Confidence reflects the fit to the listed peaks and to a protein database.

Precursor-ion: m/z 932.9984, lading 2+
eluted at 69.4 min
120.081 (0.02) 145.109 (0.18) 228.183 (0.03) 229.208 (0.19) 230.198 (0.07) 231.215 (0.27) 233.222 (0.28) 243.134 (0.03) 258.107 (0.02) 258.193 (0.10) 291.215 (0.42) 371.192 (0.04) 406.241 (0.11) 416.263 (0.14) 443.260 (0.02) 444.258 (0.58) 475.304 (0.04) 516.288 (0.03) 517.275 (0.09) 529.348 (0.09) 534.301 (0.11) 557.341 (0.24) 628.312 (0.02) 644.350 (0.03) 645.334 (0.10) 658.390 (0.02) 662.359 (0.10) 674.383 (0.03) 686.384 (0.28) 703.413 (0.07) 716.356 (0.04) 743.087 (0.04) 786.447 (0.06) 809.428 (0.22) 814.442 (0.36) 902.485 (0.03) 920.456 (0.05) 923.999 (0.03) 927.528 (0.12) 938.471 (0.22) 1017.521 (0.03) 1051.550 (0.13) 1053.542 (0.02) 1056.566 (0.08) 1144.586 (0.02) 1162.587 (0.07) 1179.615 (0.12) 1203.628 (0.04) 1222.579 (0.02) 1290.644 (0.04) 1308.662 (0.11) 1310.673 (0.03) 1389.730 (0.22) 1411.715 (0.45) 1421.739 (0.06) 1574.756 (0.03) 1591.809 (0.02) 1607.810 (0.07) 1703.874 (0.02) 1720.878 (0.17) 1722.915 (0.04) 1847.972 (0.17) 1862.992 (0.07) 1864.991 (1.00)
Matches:
* (itraq4)-LGEIEQIEFQQDK(itraq4), 99%
Elemental formula: C77[13C]6H133N19[15N]2O27
Calculated mass: 1863.9822 Da
Error: +0.0 ppm
Intensity explained: 70%
Cleavages seen: 11 of 12
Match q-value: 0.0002
Neutral mass: 1863.982 Da
Residues the ladder does not order: G2-E3
Assignments:
120.081 (0.02)[imm. F] 145.109 (0.18)[tag ion] 228.183 (0.03)[?] 229.208 (0.19)[?] 230.198 (0.07)[a1] 231.215 (0.27)[?] 233.222 (0.28)[?] 243.134 (0.03)[internal-EI] 258.107 (0.02)[internal-EQ] 258.193 (0.10)[b1] 291.215 (0.42)[y1] 371.192 (0.04)[internal-IEQ] 406.241 (0.11)[y2] 416.263 (0.14)[a3] 443.260 (0.02)[?] 444.258 (0.58)[b3] 475.304 (0.04)[?] 516.288 (0.03)[y3-H2O] 517.275 (0.09)[y3-NH3] 529.348 (0.09)[a4] 534.301 (0.11)[y3] 557.341 (0.24)[b4] 628.312 (0.02)[?] 644.350 (0.03)[y4-H2O] 645.334 (0.10)[y4-NH3] 658.390 (0.02)[a5] 662.359 (0.10)[y4] 674.383 (0.03)[?] 686.384 (0.28)[b5] 703.413 (0.07)[?] 716.356 (0.04)[?] 743.087 (0.04)[?] 786.447 (0.06)[a6] 809.428 (0.22)[y5] 814.442 (0.36)[b6] 902.485 (0.03)[?] 920.456 (0.05)[y6-H2O] 923.999 (0.03)[parent-H2O++] 927.528 (0.12)[b7] 938.471 (0.22)[y6] 1017.521 (0.03)[?] 1051.550 (0.13)[y7] 1053.542 (0.02)[?] 1056.566 (0.08)[b8] 1144.586 (0.02)[?] 1162.587 (0.07)[y8-NH3] 1179.615 (0.12)[y8] 1203.628 (0.04)[b9] 1222.579 (0.02)[?] 1290.644 (0.04)[y9-H2O] 1308.662 (0.11)[y9] 1310.673 (0.03)[?] 1389.730 (0.22)[?] 1411.715 (0.45)[?] 1421.739 (0.06)[y10] 1574.756 (0.03)[?] 1591.809 (0.02)[?] 1607.810 (0.07)[y12] 1703.874 (0.02)[?] 1720.878 (0.17)[?] 1722.915 (0.04)[?] 1847.972 (0.17)[?] 1862.992 (0.07)[?] 1864.991 (1.00)[parent]

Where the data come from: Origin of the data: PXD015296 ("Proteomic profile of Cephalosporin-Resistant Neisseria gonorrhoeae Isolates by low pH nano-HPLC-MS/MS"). The material is from Neisseria gonorrhoeae. Recorded for this sample: material: cells; medium: GC agar; time: 20 h growth; extract: whole-cell lysate, tryptic peptides; itraq channels: reference strain ATCC 49226 (114) and three cephalosporin-resistant clinical isolates (115, 116, 117). Proteins were subjected to digestion with trypsin. Data acquired on Q Exactive.